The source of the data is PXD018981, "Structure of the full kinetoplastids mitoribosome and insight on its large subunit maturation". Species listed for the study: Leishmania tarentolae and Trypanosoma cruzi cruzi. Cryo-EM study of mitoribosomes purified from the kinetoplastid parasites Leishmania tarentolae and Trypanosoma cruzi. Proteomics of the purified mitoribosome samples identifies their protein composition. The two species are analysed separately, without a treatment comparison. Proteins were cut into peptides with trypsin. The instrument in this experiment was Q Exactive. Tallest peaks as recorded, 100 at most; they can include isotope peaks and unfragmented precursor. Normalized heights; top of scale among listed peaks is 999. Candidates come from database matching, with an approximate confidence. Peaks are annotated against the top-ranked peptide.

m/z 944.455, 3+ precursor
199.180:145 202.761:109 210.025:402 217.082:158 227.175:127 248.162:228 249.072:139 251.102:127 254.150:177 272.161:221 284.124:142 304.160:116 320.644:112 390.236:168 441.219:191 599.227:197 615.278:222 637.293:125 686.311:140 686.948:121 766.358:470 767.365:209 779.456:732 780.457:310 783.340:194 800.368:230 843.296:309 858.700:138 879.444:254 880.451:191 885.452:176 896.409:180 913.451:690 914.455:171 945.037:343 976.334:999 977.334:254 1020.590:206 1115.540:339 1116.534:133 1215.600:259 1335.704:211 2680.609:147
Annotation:
b3-H2O: 254.150
b3: 272.161
y2: 304.160
y6++: 390.236
y3: 441.219
y6: 779.456
y6 iso1: 780.457
y9: 1020.590
y11: 1335.704
ID: IASYTDAC(cam)EAPVAM(ox)WEGAIPLKHER
Estimated confidence: very likely, 90%
Modifications: carbamidomethylation on C8 and oxidation on M14 | Monoisotopic mass: 2830.3418 Da | Backbone bonds with an ion: 6 of 24 | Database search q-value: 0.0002 | Species: Leishmania tarentolae